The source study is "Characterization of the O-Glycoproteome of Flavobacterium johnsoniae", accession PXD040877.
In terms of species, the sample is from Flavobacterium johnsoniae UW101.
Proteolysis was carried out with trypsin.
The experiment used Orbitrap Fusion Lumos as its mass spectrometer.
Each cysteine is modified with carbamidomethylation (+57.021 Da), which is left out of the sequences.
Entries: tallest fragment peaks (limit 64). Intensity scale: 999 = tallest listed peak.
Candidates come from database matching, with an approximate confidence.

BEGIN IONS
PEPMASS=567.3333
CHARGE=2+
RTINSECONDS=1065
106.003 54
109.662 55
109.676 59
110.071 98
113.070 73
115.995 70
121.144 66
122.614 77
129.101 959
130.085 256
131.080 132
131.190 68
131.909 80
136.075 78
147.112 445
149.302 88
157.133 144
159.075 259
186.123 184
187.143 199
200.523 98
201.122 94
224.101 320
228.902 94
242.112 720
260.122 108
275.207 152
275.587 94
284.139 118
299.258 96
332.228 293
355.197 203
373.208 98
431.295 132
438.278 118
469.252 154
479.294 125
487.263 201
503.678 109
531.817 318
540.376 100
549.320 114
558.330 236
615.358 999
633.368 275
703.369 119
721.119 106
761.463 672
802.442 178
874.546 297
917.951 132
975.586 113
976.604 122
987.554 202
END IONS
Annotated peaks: 147.112 [y1 +K], 275.207 [y2 +K], 332.228 [y3 +G], 431.295 [y4 +V], 633.368 [y5 +W(+15.99)], 761.463 [y6 +K], 874.546 [y7 +I], 975.586 [y8 +T], 531.817 [y9^2 +S], 159.075 [b2 +AS], 260.122 [b3 +T], 373.208 [b4 +I], 703.369 [b6 +KW(+15.99)], 802.442 [b7 +V], 987.554 [b9 +GK], 129.101 [y1-H2O], 130.085 [y1-NH3], 479.294 [y8-H2O^2], 242.112 [b3-H2O], 355.197 [b4-H2O], 131.080 [a2], 558.330 [precursor-H2O^2], 186.123 [int. GK], 487.263 [int. KW(+15.99)VG]
Possible sequences:
1) ASTIKW(+15.99)VGKK	high
Matched intensity: 62% | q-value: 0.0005 | Organism: Flavobacterium johnsoniae | Measured neutral mass: 1132.652 Da | Order not shown by the fragments: none